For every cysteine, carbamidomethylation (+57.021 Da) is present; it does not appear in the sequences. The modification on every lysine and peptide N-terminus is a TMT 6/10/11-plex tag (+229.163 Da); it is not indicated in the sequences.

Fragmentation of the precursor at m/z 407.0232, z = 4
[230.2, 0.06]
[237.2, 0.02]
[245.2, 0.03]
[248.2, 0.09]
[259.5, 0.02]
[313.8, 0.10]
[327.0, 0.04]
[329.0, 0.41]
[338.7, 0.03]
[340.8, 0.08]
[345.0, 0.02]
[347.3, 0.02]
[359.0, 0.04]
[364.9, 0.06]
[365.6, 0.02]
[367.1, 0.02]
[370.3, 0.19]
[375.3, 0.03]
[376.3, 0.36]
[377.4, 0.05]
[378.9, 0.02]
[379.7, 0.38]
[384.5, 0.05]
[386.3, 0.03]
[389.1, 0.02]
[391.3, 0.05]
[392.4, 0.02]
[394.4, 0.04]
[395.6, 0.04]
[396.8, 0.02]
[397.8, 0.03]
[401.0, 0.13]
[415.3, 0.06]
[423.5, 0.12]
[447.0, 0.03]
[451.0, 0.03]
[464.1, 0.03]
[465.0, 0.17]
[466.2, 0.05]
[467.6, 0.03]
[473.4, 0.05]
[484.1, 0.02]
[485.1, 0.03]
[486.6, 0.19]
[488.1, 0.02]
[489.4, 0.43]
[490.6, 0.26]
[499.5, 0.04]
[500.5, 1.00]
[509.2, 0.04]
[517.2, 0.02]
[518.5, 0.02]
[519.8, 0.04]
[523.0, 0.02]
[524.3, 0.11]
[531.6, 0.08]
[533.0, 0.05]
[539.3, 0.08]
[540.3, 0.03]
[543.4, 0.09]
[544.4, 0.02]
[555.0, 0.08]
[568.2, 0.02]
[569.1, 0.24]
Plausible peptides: {"KELVAHLK": "99%"}
PTMs: only the fixed ones
Molecular formula: C67[13C]12H136N15[15N]3O17
Monoisotopic mass: 1624.0644 Da
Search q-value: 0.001
Protein: Endoglin (ENG, P17813)
Position in protein: 374-381
Residues whose order the peaks leave open: K1-V4
Annotated peaks:
y1 +K 376.3
y2 +L 489.4
y3++ +H 313.8
b4++ 465.0
b5++ +A 500.5
b6++ +H 569.1
b6+++ 379.7
y1 iso1 377.4

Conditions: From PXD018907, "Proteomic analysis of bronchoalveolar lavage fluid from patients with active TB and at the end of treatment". Taxonomy: Homo sapiens. enzyme=trypsin. Acquired on Orbitrap Fusion Lumos with CID. MS2 resolution: low (0.5 m/z tolerance).